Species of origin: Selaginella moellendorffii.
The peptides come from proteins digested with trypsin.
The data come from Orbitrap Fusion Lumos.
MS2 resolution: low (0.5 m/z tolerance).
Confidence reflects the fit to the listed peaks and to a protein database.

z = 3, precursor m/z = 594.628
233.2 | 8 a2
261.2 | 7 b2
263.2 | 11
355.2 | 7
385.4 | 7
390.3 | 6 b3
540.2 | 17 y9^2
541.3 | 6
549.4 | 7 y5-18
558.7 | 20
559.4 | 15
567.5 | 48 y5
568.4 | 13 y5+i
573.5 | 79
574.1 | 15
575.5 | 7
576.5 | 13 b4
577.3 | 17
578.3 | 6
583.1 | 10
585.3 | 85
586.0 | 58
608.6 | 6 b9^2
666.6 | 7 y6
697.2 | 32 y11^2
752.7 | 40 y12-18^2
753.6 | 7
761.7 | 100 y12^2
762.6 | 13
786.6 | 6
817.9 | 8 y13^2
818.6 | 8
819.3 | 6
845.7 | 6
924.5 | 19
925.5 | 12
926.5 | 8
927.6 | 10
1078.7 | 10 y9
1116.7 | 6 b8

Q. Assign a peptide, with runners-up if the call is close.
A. M(ox)IEWKPWEVPEGHK 0.99